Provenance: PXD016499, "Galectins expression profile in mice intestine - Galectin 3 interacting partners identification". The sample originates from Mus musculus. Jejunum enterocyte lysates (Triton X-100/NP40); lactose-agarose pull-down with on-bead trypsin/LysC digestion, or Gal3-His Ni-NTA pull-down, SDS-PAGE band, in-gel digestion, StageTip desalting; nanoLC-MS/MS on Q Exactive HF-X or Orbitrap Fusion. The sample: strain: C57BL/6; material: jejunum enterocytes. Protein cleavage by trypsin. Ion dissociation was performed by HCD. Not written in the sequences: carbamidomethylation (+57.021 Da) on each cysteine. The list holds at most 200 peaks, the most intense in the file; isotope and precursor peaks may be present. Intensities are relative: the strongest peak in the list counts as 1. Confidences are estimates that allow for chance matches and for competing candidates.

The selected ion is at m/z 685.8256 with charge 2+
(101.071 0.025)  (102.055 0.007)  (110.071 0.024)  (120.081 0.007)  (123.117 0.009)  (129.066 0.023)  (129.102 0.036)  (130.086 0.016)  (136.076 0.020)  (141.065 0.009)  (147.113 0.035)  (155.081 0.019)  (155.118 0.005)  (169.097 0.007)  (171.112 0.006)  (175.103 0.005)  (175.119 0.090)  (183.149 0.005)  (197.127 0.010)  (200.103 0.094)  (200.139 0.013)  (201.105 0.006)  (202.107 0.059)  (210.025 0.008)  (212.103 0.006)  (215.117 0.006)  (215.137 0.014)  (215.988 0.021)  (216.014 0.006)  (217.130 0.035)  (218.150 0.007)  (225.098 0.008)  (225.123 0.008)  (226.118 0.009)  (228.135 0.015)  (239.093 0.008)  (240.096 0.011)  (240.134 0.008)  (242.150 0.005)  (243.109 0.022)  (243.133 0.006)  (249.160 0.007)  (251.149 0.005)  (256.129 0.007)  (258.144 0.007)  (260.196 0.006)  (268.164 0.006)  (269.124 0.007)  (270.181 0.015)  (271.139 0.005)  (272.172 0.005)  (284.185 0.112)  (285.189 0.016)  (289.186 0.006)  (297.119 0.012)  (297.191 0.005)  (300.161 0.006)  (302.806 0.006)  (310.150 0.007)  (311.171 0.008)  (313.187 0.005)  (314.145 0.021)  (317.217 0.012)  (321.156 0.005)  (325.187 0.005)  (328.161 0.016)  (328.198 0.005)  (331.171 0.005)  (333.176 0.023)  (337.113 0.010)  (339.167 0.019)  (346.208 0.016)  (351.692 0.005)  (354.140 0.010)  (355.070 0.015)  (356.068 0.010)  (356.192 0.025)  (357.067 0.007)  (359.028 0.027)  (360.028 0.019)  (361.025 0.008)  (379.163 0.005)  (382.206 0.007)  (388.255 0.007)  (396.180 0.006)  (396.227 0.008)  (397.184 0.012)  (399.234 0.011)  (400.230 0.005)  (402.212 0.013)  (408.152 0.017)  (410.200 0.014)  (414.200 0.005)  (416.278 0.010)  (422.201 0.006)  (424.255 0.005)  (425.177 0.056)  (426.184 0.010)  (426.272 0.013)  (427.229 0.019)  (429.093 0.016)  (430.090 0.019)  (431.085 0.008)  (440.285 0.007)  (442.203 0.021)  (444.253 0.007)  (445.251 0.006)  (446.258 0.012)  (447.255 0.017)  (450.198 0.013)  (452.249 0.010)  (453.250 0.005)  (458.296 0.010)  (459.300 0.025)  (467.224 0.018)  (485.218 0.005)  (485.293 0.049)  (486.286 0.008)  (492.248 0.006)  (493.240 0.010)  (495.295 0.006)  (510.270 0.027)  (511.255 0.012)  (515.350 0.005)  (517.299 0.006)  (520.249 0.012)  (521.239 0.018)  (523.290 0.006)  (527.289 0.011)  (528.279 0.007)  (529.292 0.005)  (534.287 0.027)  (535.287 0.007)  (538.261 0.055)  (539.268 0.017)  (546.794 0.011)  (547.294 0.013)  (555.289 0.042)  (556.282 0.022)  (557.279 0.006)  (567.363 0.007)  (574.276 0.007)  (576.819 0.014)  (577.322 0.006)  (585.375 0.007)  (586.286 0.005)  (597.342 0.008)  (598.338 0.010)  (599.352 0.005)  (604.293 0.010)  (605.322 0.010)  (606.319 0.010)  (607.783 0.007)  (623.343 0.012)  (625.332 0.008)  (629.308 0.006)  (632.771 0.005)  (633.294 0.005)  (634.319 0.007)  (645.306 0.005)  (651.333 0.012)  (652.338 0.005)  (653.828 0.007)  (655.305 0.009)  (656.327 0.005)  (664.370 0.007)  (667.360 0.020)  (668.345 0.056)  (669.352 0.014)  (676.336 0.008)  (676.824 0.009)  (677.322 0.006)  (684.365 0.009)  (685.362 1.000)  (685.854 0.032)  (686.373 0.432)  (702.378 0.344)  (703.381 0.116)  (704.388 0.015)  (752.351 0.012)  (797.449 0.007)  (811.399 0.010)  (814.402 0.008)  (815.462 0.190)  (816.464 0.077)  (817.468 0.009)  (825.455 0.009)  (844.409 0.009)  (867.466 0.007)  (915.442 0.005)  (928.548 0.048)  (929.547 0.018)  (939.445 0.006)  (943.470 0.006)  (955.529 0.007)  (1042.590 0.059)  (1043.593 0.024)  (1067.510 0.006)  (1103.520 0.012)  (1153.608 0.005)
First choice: VGM[+15.9949]QQM[+15.9949]FALGEK - strong
Modified residues: oxidation on M3 and oxidation on M6
Chemical formula: C58H95N15O19S2
Calculated monoisotopic mass: 1369.6370 Da
Mass error: -0.3 ppm
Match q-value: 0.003
What each peak is:
101.07,Q immonium
102.06,E immonium
120.08,F immonium
129.10,a2
130.09,y1-NH3
147.11,y1
240.13,b3-CH4SO
258.14,y2-H2O
333.18,y3
446.26,y4
517.30,y5
607.78,y10(2+)
653.83,parent-CH4SO(2+)
664.37,y6
676.82,parent-H2O(2+)
677.32,parent-H2O(2+) isotope
811.40,y7
939.45,y8
1067.51,y9
Apparently also in the isolation window: GAAQNIIPASTGAAK (2+, m/z 685.37): b2 129.07, b3 200.10, y2 218.15, y3 289.19, b4 328.16, y4 346.21, b5 442.20, y5 447.26, y6 534.29, b6 555.29, y7 605.32, y8 702.38, y9 815.46, y10 928.55, y11 1042.59